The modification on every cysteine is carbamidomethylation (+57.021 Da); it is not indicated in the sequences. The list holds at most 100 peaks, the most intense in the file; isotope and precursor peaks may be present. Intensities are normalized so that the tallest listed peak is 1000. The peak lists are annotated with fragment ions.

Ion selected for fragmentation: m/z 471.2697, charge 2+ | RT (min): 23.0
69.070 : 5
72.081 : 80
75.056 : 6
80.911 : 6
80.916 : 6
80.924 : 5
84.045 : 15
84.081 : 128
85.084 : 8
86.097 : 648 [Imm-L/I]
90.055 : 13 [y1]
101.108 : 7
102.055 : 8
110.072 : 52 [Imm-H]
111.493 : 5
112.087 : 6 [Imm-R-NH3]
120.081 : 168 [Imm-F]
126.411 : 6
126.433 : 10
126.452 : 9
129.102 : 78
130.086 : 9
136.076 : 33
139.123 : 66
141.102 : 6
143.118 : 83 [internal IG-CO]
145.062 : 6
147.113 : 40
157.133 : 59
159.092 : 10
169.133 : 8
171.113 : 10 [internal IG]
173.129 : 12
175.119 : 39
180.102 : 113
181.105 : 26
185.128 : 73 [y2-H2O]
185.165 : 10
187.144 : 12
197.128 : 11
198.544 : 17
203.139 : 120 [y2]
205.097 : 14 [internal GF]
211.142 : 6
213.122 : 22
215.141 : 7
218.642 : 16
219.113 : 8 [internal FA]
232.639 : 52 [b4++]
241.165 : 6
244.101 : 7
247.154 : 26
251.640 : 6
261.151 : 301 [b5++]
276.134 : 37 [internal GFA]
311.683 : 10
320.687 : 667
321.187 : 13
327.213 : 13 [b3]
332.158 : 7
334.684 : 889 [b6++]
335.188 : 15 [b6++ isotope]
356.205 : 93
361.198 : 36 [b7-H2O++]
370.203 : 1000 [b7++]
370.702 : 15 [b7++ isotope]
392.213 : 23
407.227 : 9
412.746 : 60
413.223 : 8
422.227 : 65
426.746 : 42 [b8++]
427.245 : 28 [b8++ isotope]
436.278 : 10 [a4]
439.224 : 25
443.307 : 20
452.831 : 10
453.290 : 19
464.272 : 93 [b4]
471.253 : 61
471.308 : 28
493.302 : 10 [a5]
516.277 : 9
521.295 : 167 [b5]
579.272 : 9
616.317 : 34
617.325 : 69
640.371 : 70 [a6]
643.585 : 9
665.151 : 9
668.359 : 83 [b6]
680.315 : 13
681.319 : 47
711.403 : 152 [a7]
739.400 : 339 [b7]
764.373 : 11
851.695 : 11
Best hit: RIGHGFALA (confidence 0.99)
Modified residues: none; Formula: C43H68N14O10; Monoisotopic mass: 940.5243 Da; Matched intensity: 66%; Precursor neutral mass: 940.525 Da; Order not fixed by the main ion series: R1-G3

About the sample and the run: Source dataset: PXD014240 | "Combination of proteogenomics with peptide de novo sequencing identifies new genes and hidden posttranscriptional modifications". Organism: Sordaria macrospora. Recorded for this sample: strain: R19027 (wild type); genotype: wild type; genome: PRJNA391581; material: mycelium; time: 7 days; medium: BMM liquid medium; method: trypsin digestion, pH 8. Protease used: trypsin.